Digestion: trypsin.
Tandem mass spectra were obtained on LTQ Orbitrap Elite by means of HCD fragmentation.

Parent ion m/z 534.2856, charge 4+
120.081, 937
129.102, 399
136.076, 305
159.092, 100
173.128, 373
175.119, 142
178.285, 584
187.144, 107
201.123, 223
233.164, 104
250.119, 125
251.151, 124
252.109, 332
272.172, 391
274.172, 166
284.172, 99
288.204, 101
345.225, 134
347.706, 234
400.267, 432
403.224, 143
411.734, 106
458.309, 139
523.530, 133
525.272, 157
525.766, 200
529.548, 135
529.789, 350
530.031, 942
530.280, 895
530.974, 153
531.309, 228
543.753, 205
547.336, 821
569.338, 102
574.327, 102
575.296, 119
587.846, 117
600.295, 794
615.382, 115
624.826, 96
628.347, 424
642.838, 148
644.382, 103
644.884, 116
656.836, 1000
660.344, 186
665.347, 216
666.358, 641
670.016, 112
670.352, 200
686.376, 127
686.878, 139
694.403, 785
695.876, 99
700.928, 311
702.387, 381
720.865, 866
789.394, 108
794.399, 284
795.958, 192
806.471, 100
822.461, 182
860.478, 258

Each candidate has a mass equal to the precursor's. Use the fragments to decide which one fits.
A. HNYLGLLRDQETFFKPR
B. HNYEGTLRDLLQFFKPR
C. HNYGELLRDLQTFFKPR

Answer: B

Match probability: 99%
Assigned peaks: y1 (175.119) | y2 (272.172) | y3 (400.267) | y4 (547.336) | y4^2 (274.172) | y5 (694.403) | y5^2 (347.706) | y6 (822.461) | y6^2 (411.734) | y13^2 (795.958) | y13^3 (530.974) | y14^2 (860.478) | y15^3 (628.347) | y16^3 (666.358) | b2 (252.109) | b9^2 (543.753) | b10^2 (600.295) | b11^2 (656.836) | b12^2 (720.865) | b13^2 (794.399) | y6-NH3^2 (403.224) | precursor-NH3^4 (530.031) | immonium F (120.081) | immonium Y (136.076) | precursor-NH3^4 iso1 (530.280) | y13^3 iso1 (531.309)